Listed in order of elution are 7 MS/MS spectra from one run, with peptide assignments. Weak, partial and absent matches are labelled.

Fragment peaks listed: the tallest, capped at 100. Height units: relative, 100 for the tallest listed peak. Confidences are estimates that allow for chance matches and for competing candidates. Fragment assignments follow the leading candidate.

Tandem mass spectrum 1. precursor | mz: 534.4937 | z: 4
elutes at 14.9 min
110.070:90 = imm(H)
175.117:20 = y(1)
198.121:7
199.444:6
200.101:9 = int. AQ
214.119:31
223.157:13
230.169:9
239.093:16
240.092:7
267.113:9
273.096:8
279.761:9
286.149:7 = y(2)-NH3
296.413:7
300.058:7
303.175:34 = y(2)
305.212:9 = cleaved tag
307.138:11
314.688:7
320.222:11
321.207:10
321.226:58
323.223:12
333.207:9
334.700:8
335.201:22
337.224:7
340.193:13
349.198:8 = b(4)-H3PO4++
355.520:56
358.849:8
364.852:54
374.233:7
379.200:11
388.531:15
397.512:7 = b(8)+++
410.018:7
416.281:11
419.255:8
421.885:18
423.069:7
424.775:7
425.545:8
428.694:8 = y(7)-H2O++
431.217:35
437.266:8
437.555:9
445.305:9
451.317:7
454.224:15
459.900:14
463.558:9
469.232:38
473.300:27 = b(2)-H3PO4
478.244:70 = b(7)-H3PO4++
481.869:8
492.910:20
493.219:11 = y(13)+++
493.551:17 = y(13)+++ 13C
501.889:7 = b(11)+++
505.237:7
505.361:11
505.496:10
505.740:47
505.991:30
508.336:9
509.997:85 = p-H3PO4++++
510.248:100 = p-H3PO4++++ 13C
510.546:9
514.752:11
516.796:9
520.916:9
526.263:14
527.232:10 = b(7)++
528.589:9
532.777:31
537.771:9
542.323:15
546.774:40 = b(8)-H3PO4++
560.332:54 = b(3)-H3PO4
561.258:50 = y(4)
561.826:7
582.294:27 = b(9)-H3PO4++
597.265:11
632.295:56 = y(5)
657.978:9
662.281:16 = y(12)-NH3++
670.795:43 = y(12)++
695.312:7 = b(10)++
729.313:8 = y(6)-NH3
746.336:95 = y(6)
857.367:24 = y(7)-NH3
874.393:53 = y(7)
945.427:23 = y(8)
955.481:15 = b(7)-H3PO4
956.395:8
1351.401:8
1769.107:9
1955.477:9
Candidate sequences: {"[TMTpro]-S[Phospho]VSHGSNHAQNAEEQR": "90%", "[TMTpro]-SVS[Phospho]HGSNHAQNAEEQR": "5%"}
Modified residues: a TMTpro tag on the N-terminus and phosphorylation on S1

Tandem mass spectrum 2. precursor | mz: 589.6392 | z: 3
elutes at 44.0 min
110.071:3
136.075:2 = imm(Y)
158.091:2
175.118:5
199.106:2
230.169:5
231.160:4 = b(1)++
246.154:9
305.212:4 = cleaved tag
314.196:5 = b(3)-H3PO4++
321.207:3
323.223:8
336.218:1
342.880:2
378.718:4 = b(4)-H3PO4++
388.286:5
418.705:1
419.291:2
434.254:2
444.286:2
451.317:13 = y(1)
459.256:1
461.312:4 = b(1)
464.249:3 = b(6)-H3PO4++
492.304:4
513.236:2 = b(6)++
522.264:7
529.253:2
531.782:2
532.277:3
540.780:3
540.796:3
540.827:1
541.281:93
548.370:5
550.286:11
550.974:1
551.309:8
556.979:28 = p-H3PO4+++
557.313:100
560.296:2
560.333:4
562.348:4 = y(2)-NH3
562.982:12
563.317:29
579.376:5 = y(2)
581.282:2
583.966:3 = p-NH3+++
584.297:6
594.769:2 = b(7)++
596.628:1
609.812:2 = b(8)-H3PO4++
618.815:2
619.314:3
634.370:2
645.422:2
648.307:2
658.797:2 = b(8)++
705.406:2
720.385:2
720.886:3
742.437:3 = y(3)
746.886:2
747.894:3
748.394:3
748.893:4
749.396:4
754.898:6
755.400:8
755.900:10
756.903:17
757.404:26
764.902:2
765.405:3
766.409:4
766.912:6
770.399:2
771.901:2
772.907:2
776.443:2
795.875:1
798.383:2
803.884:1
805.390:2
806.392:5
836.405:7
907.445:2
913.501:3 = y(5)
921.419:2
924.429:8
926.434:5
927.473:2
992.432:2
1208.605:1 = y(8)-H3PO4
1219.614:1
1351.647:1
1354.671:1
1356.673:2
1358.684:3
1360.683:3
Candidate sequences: {"[TMTpro]-RPS[Phospho]EGNYQK[TMTpro]": "85%"}
Modified residues: a TMTpro tag on the N-terminus, phosphorylation on S3 and a TMTpro tag on K9

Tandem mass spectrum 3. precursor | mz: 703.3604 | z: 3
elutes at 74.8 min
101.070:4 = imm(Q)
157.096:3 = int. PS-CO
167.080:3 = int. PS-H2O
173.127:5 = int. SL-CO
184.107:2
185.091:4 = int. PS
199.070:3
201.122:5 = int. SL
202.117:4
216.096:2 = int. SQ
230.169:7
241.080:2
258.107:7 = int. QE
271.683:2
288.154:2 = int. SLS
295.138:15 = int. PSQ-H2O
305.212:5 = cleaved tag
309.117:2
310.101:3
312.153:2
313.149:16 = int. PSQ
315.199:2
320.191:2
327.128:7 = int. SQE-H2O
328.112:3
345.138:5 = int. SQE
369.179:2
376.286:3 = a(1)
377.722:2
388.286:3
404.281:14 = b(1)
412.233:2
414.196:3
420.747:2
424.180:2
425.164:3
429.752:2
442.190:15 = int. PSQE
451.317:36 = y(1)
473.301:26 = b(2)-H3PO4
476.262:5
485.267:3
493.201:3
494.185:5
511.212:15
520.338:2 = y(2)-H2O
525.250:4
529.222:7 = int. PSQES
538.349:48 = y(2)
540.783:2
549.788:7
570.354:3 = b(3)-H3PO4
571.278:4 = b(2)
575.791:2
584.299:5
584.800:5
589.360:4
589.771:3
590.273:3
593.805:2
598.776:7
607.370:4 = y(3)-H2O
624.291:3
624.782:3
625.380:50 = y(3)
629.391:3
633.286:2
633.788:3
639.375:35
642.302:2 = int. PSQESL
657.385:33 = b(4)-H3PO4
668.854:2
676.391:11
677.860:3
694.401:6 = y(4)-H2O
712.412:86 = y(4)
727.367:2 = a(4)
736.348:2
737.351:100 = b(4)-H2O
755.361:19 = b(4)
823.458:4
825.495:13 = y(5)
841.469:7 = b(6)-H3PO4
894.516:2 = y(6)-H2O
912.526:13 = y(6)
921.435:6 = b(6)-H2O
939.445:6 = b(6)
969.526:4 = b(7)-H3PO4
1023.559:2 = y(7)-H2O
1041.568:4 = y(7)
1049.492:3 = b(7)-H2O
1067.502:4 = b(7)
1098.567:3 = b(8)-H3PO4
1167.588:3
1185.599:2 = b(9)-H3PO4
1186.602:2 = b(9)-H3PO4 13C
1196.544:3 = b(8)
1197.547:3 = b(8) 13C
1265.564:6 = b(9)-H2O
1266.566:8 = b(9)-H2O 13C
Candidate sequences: {"[TMTpro]-VS[Phospho]PSPSQESLSSSK[TMTpro]": "99%"}
Modified residues: a TMTpro tag on the N-terminus, phosphorylation on S2 and a TMTpro tag on K14

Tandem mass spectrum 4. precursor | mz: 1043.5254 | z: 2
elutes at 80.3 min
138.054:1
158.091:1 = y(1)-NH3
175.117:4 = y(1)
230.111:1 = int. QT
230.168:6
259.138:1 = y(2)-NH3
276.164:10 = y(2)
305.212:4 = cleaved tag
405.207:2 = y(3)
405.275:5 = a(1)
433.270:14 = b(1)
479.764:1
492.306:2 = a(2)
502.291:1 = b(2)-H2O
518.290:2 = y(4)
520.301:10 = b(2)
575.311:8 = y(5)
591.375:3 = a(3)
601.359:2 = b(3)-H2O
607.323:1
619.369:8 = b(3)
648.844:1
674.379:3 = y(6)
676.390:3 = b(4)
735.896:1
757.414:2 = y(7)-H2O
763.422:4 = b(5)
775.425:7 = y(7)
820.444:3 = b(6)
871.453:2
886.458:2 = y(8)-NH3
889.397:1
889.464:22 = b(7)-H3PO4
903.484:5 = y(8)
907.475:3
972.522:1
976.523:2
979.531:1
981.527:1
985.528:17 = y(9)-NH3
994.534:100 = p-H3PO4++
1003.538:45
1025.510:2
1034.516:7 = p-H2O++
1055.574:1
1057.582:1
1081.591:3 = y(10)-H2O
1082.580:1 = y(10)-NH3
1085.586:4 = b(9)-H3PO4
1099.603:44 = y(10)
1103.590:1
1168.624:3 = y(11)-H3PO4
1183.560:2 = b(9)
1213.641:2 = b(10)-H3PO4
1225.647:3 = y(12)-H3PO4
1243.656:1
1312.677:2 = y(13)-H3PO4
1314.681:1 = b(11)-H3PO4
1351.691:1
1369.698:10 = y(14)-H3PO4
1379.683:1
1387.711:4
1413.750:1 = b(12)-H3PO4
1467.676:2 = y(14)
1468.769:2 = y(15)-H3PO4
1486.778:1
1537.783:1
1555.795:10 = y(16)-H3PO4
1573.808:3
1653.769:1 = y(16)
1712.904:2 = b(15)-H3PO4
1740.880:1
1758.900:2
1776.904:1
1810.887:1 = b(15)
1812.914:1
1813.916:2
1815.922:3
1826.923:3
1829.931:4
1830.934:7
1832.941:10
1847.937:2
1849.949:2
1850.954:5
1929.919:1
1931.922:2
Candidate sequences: {"[TMTpro]-QSVGSGS[Phospho]PVQTVGLETR": "99%"}
Modified residues: a TMTpro tag on the N-terminus and phosphorylation on S7

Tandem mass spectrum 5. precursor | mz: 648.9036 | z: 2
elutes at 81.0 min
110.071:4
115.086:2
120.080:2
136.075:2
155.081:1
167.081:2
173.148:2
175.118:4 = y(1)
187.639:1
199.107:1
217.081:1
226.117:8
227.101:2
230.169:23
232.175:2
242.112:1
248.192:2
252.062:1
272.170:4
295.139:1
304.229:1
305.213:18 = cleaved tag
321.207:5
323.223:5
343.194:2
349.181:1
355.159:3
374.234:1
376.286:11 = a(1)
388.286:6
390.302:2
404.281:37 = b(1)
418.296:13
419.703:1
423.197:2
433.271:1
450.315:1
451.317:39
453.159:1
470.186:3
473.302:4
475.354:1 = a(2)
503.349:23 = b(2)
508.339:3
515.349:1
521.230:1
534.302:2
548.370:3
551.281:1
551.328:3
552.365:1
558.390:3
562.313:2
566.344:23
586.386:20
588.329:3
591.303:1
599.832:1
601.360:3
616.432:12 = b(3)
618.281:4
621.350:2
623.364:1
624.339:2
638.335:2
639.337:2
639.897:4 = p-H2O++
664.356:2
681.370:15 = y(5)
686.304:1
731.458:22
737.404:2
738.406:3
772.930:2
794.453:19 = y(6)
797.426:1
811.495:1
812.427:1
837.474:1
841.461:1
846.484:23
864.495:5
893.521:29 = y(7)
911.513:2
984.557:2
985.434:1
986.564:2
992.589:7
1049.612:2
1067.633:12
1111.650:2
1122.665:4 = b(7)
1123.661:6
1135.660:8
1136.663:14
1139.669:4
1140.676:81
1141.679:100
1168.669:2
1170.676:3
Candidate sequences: {"[TMTpro]-VVLVT[Phospho]LLR": "65%"}

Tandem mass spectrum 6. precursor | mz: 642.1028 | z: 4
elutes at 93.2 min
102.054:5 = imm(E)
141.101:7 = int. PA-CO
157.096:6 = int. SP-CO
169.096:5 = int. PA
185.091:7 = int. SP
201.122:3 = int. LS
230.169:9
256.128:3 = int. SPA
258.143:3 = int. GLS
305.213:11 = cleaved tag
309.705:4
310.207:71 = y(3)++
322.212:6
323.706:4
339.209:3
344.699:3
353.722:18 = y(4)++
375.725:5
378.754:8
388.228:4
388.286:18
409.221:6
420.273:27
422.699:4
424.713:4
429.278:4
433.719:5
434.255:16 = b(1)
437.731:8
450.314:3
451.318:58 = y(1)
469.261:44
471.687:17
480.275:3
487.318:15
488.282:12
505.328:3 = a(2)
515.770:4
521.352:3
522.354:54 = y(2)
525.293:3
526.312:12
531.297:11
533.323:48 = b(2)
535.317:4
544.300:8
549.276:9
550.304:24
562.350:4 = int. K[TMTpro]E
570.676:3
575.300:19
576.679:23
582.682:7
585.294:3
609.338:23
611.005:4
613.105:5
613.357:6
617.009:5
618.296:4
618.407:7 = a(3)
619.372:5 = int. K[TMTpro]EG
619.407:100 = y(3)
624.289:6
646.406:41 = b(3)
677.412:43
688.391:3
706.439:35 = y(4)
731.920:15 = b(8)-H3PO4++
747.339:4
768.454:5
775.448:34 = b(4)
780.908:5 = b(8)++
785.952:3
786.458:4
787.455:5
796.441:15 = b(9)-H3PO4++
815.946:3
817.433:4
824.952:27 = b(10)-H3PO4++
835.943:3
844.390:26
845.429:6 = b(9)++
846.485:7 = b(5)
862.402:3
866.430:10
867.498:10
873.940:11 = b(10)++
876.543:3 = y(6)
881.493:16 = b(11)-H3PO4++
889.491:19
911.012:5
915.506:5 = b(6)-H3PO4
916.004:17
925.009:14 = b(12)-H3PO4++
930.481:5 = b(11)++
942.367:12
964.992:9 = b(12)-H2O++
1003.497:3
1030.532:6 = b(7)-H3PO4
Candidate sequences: {"[TMTpro]-EVIEAS[Phospho]DK[TMTpro]EGLSPAK[TMTpro]": "98%"}
Modified residues: a TMTpro tag on the N-terminus, phosphorylation on S6, a TMTpro tag on K8 and a TMTpro tag on K15

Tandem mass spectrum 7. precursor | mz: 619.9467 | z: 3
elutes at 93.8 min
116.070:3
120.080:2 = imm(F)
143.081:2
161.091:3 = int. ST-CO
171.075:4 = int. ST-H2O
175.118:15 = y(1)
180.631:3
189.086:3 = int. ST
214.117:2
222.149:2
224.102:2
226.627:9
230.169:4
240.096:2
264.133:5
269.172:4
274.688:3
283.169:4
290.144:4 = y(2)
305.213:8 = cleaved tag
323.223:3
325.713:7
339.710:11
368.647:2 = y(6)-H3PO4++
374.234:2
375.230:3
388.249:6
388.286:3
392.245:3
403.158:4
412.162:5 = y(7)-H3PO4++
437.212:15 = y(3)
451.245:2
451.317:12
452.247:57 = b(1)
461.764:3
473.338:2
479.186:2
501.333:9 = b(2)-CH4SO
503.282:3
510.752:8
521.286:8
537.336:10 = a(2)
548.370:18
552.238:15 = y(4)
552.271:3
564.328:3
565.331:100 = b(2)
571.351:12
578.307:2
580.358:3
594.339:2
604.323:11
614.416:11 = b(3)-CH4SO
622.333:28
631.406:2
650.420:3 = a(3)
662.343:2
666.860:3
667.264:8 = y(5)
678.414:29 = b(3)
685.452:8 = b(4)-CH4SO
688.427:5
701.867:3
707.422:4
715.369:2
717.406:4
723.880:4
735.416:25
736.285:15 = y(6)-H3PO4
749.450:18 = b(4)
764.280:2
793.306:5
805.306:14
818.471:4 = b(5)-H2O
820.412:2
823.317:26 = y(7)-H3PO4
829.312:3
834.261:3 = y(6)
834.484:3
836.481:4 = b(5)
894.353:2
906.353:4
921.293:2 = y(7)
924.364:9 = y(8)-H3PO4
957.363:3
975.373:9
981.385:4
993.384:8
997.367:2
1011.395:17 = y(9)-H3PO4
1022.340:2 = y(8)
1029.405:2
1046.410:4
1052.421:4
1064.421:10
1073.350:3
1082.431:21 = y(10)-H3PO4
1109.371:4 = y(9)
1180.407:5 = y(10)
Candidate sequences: {"[TMTpro]-M[Oxidation]LLASTSS[Phospho]DDFDR": "99%"}
Modified residues: a TMTpro tag on the N-terminus, oxidation on M1 and phosphorylation on S8

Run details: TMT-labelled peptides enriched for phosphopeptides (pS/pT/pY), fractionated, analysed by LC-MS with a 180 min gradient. Experimental condition: fraction: 5. Enzyme: trypsin. Ions fragmented via HCD.